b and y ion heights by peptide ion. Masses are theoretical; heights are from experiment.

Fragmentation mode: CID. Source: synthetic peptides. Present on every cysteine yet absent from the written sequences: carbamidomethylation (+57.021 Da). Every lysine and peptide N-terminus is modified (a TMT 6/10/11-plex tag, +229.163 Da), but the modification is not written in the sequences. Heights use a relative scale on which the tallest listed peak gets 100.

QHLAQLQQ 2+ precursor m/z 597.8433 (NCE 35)
- mass 275.1350; h 4.0; annotation y2+
- mass 340.2081; h 2.0; annotation b4++
- mass 358.2288; h 3.0; annotation b1+
- mass 388.2191; h 5.0; annotation y3+
- mass 404.2374; h 26.0; annotation b5++
- mass 460.7794; h 27.0; annotation b6++
- mass 495.2877; h 8.0; annotation b2+
- mass 516.2776; h 9.0; annotation y4+
- mass 524.8087; h 100.0; annotation b7++
- mass 587.3148; h 4.0; annotation y5+
- mass 608.3718; h 10.0; annotation b3+
- mass 679.4089; h 16.0; annotation b4+
- mass 700.3988; h 2.0; annotation y6+
- mass 807.4675; h 21.0; annotation b5+
- mass 837.4577; h 2.0; annotation y7+
- mass 920.5515; h 25.0; annotation b6+
- mass 1048.6101; h 4.0; annotation b7+

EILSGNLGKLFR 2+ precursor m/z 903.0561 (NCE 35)
- mass 322.1874; h 4.0; annotation y2+
- mass 359.2128; h 56.0; annotation b1+
- mass 435.2714; h 6.0; annotation y3+
- mass 472.2969; h 66.0; annotation b2+
- mass 538.8425; h 2.0; annotation y7++
- mass 567.3533; h 6.0; annotation y8++
- mass 585.3809; h 48.0; annotation b3+
- mass 610.8693; h 11.0; annotation y9++
- mass 667.4113; h 8.0; annotation y10++
- mass 672.4130; h 36.0; annotation b4+
- mass 685.9240; h 22.0; annotation b9++
- mass 723.9533; h 51.0; annotation y11++
- mass 729.4344; h 10.0; annotation b5+
- mass 742.4661; h 20.0; annotation b10++
- mass 792.5293; h 4.0; annotation y4+
- mass 816.0002; h 40.0; annotation b11++
- mass 843.4774; h 26.0; annotation b6+
- mass 849.5508; h 65.0; annotation y5+
- mass 956.5614; h 20.0; annotation b7+
- mass 962.6348; h 15.0; annotation y6+
- mass 1013.5829; h 6.0; annotation b8+
- mass 1076.6777; h 9.0; annotation y7+
- mass 1133.6992; h 51.0; annotation y8+
- mass 1220.7313; h 100.0; annotation y9+
- mass 1333.8153; h 86.0; annotation y10+
- mass 1370.8408; h 11.0; annotation b9+
- mass 1446.8994; h 54.0; annotation y11+
- mass 1483.9248; h 7.0; annotation b10+
- mass 1630.9933; h 39.0; annotation b11+

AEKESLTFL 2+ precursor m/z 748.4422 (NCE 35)
- mass 279.1703; h 2.0; annotation y2+
- mass 301.2073; h 3.0; annotation b1+
- mass 380.2180; h 2.0; annotation y3+
- mass 430.2499; h 6.0; annotation b2+
- mass 458.7788; h 23.0; annotation b4++
- mass 493.3021; h 5.0; annotation y4+
- mass 502.2949; h 30.0; annotation b5++
- mass 558.8369; h 36.0; annotation b6++
- mass 609.3607; h 100.0; annotation b7++
- mass 682.8950; h 47.0; annotation b8++
- mass 787.5078; h 2.0; annotation b3+
- mass 916.5504; h 4.0; annotation b4+
- mass 1003.5825; h 4.0; annotation b5+
- mass 1066.6345; h 6.0; annotation y7+
- mass 1116.6665; h 5.0; annotation b6+
- mass 1195.6771; h 5.0; annotation y8+
- mass 1217.7142; h 3.0; annotation b7+

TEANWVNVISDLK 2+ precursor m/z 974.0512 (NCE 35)
- mass 331.2179; h 6.0; annotation b1+
- mass 376.2757; h 24.0; annotation y1+
- mass 460.2605; h 19.0; annotation b2+
- mass 489.3598; h 100.0; annotation y2+
- mass 531.2976; h 15.0; annotation b3+
- mass 604.3867; h 11.0; annotation y3+
- mass 645.3405; h 38.0; annotation b4+
- mass 691.4188; h 41.0; annotation y4+
- mass 804.5028; h 52.0; annotation y5+
- mass 808.9459; h 5.0; annotation y12++
- mass 831.4199; h 57.0; annotation b5+
- mass 903.5712; h 22.0; annotation y6+
- mass 930.4882; h 53.0; annotation b6+
- mass 1017.6142; h 51.0; annotation y7+
- mass 1044.5311; h 35.0; annotation b7+
- mass 1116.6826; h 43.0; annotation y8+
- mass 1143.5996; h 47.0; annotation b8+
- mass 1256.6836; h 35.0; annotation b9+
- mass 1302.7620; h 21.0; annotation y9+
- mass 1343.7157; h 7.0; annotation b10+
- mass 1416.8048; h 18.0; annotation y10+
- mass 1458.7427; h 62.0; annotation b11+
- mass 1487.8419; h 16.0; annotation y11+
- mass 1571.8267; h 12.0; annotation b12+
- mass 1616.8845; h 7.0; annotation y12+

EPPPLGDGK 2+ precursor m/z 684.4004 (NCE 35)
- mass 359.2128; h 51.0; annotation b1+
- mass 359.7185; h 6.0; annotation y5++
- mass 376.2757; h 3.0; annotation y1+
- mass 408.2448; h 12.0; annotation y6++
- mass 433.2972; h 46.0; annotation y2+
- mass 456.2656; h 5.0; annotation b2+
- mass 456.7712; h 44.0; annotation y7++
- mass 505.2976; h 100.0; annotation y8++
- mass 548.3242; h 3.0; annotation y3+
- mass 553.3184; h 1.0; annotation b3+
- mass 605.3456; h 12.0; annotation y4+
- mass 650.3711; h 1.0; annotation b4+
- mass 718.4297; h 3.0; annotation y5+
- mass 763.4551; h 2.0; annotation b5+
- mass 815.4824; h 19.0; annotation y6+
- mass 820.4766; h 1.0; annotation b6+
- mass 912.5352; h 10.0; annotation y7+
- mass 935.5035; h 27.0; annotation b7+
- mass 992.5250; h 3.0; annotation b8+
- mass 1009.5880; h 81.0; annotation y8+

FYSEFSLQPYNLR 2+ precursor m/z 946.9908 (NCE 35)
- mass 288.2030; h 1.0; annotation y2+
- mass 377.2386; h 24.0; annotation b1+
- mass 402.2459; h 3.0; annotation y3+
- mass 540.3019; h 23.0; annotation b2+
- mass 569.3062; h 1.0; annotation y9++
- mass 627.3340; h 13.0; annotation b3+
- mass 633.8275; h 1.0; annotation y10++
- mass 662.3621; h 72.0; annotation y5+
- mass 677.3435; h 1.0; annotation y11++
- mass 756.3766; h 62.0; annotation b4+
- mass 758.8752; h 2.0; annotation y12++
- mass 790.4206; h 31.0; annotation y6+
- mass 903.4450; h 59.0; annotation b5+
- mass 990.5367; h 65.0; annotation y8+
- mass 1103.5610; h 23.0; annotation b7+
- mass 1137.6051; h 44.0; annotation y9+
- mass 1231.6196; h 100.0; annotation b8+
- mass 1266.6477; h 17.0; annotation y10+
- mass 1328.6724; h 2.0; annotation b9+
- mass 1353.6797; h 29.0; annotation y11+
- mass 1491.7357; h 7.0; annotation b10+
- mass 1516.7430; h 36.0; annotation y12+
- mass 1605.7787; h 2.0; annotation b11+
- mass 1718.8628; h 8.0; annotation b12+

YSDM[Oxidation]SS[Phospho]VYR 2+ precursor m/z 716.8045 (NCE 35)
- mass 338.1823; h 16.0; annotation y2+
- mass 393.2336; h 6.0; annotation b1+
- mass 437.2507; h 25.0; annotation y3+
- mass 480.2656; h 4.0; annotation b2+
- mass 595.2925; h 100.0; annotation b3+
- mass 604.2491; h 4.0; annotation y4+
- mass 691.2811; h 4.0; annotation y5+
- mass 742.3279; h 7.0; annotation b4+
- mass 829.3599; h 3.0; annotation b5+
- mass 838.3165; h 34.0; annotation y6+
- mass 953.3434; h 1.0; annotation y7+
- mass 996.3583; h 3.0; annotation b6+
- mass 1040.3755; h 5.0; annotation y8+
- mass 1258.4900; h 10.0; annotation b8+

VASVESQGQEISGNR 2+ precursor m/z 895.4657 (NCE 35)
- mass 289.1619; h 1.0; annotation y2+
- mass 329.2386; h 40.0; annotation b1+
- mass 346.1833; h 7.0; annotation y3+
- mass 400.2757; h 40.0; annotation b2+
- mass 433.2154; h 21.0; annotation y4+
- mass 487.3078; h 46.0; annotation b3+
- mass 546.2994; h 39.0; annotation y5+
- mass 586.3762; h 37.0; annotation b4+
- mass 675.3420; h 11.0; annotation y6+
- mass 695.8315; h 1.0; annotation y13++
- mass 715.4188; h 98.0; annotation b5+
- mass 802.4508; h 23.0; annotation b6+
- mass 803.4006; h 12.0; annotation y7+
- mass 860.4221; h 47.0; annotation y8+
- mass 930.5094; h 26.0; annotation b7+
- mass 987.5308; h 9.0; annotation b8+
- mass 988.4807; h 18.0; annotation y9+
- mass 1075.5127; h 100.0; annotation y10+
- mass 1115.5895; h 20.0; annotation b9+
- mass 1204.5553; h 57.0; annotation y11+
- mass 1244.6320; h 36.0; annotation b10+
- mass 1303.6237; h 29.0; annotation y12+
- mass 1357.7161; h 29.0; annotation b11+
- mass 1390.6558; h 39.0; annotation y13+
- mass 1444.7480; h 17.0; annotation b12+
- mass 1461.6929; h 88.0; annotation y14+
- mass 1501.7695; h 2.0; annotation b13+
- mass 1615.8125; h 16.0; annotation b14+

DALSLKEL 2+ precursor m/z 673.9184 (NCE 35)
- mass 345.1971; h 25.0; annotation b1+
- mass 416.2343; h 22.0; annotation b2+
- mass 466.3049; h 2.0; annotation y6++
- mass 501.8235; h 6.0; annotation y7++
- mass 529.3184; h 21.0; annotation b3+
- mass 543.8498; h 48.0; annotation b6++
- mass 608.3711; h 100.0; annotation b7++
- mass 616.3503; h 16.0; annotation b4+
- mass 618.4024; h 34.0; annotation y3+
- mass 729.4344; h 6.0; annotation b5+
- mass 731.4865; h 10.0; annotation y4+
- mass 818.5185; h 26.0; annotation y5+
- mass 931.6025; h 19.0; annotation y6+
- mass 1002.6396; h 23.0; annotation y7+

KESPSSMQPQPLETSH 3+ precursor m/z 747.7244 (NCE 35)
- mass 243.1088; h 2.0; annotation y2+
- mass 344.1565; h 4.0; annotation y3+
- mass 358.7390; h 4.0; annotation b2++
- mass 402.2550; h 2.0; annotation b3++
- mass 454.7273; h 4.0; annotation y8++
- mass 473.1991; h 2.0; annotation y4+
- mass 494.2974; h 3.0; annotation b5++
- mass 537.8134; h 9.0; annotation b6++
- mass 587.4281; h 1.0; annotation b1+
- mass 603.3337; h 14.0; annotation b7++
- mass 667.3629; h 100.0; annotation b8++
- mass 683.3359; h 21.0; annotation y6+
- mass 715.8893; h 3.0; annotation b9++
- mass 716.4707; h 4.0; annotation b2+
- mass 719.8352; h 1.0; annotation y13++
- mass 779.9186; h 64.0; annotation b10++
- mass 803.5027; h 2.0; annotation b3+
- mass 828.4450; h 2.0; annotation b11++
- mass 884.9870; h 14.0; annotation b12++
- mass 908.4472; h 21.0; annotation y8+
- mass 949.5083; h 26.0; annotation b13++
- mass 987.5875; h 1.0; annotation b5+
- mass 1000.0322; h 13.0; annotation b14++
- mass 1043.5482; h 19.0; annotation b15++
- mass 1074.6195; h 1.0; annotation b6+
- mass 1205.6600; h 4.0; annotation b7+
- mass 1333.7186; h 14.0; annotation b8+
- mass 1558.8300; h 4.0; annotation b10+

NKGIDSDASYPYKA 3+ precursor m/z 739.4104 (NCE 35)
- mass 344.2131; h 1.0; annotation b1+
- mass 351.2392; h 2.0; annotation b2++
- mass 354.2181; h 2.0; annotation y4++
- mass 379.7499; h 3.0; annotation b3++
- mass 435.7498; h 2.0; annotation y5++
- mass 436.2919; h 5.0; annotation b4++
- mass 447.3128; h 6.0; annotation y2+
- mass 493.8054; h 68.0; annotation b5++
- mass 537.3214; h 4.0; annotation b6++
- mass 572.2978; h 2.0; annotation y8++
- mass 594.8349; h 58.0; annotation b7++
- mass 610.3762; h 9.0; annotation y3+
- mass 615.8138; h 1.0; annotation y9++
- mass 630.3535; h 26.0; annotation b8++
- mass 673.8694; h 40.0; annotation b9++
- mass 701.4710; h 2.0; annotation b2+
- mass 707.4290; h 100.0; annotation y4+
- mass 729.8693; h 8.0; annotation y11++
- mass 755.4011; h 22.0; annotation b10++
- mass 803.9275; h 2.0; annotation b11++
- mass 870.4922; h 12.0; annotation y5+
- mass 871.5765; h 5.0; annotation b4+
- mass 885.4592; h 2.0; annotation b12++
- mass 937.0090; h 3.0; annotation y13++
- mass 957.5243; h 8.0; annotation y6+
- mass 986.6035; h 5.0; annotation b5+
- mass 1028.5614; h 21.0; annotation y7+
- mass 1143.5884; h 1.0; annotation y8+
- mass 1188.6625; h 1.0; annotation b7+
- mass 1230.6204; h 13.0; annotation y9+
- mass 1259.6996; h 1.0; annotation b8+
- mass 1345.6473; h 1.0; annotation y10+
- mass 1346.7316; h 3.0; annotation b9+
- mass 1509.7949; h 2.0; annotation b10+

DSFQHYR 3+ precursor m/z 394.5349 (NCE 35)
- mass 175.1190; h 10.0; annotation y1+
- mass 238.1242; h 32.0; annotation y3++
- mass 302.1535; h 3.0; annotation y4++
- mass 338.1823; h 50.0; annotation y2+
- mass 345.1971; h 40.0; annotation b1+
- mass 375.6877; h 16.0; annotation y5++
- mass 419.2037; h 49.0; annotation y6++
- mass 422.7112; h 21.0; annotation b5++
- mass 432.2292; h 42.0; annotation b2+
- mass 475.2412; h 100.0; annotation y3+
- mass 504.2429; h 3.0; annotation b6++
- mass 579.2976; h 43.0; annotation b3+
- mass 603.2997; h 17.0; annotation y4+
- mass 707.3562; h 24.0; annotation b4+